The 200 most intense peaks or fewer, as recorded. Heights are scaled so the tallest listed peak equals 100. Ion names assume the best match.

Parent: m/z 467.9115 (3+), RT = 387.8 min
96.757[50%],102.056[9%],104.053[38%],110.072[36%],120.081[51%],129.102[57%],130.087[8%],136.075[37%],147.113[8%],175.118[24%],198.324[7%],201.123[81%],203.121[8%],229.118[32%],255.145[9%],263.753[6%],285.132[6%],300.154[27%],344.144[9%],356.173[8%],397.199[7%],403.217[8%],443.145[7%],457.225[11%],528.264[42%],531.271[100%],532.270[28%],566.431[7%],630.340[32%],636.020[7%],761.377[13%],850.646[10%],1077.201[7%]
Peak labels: y1 175.118, y3 403.217, y5 531.271, y6 630.340, y7 761.377, b2 229.118, b3 344.144, b4 457.225, b5 528.264, y2-17 255.145, a2 201.123, int(DLA) 300.154, imm(M) 104.053, y5 isotope 532.270
Peptide: DIDLAIMVGAMPR (99%)
PTMs: none
Calculated mass: 1400.7156 Da
Error: -2.1 ppm
Share of listed intensity explained: 57%
Backbone bonds with an ion: 9 of 12
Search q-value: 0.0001
Order taken from the database: D1-I2, G9-A10, M11-P12

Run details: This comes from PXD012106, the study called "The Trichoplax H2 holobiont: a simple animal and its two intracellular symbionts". Taxon: Trichoplax sp. H2. Experimental condition: material: whole animals. The peptides come from proteins digested with trypsin. Data were collected with HCD fragmentation on Q Exactive.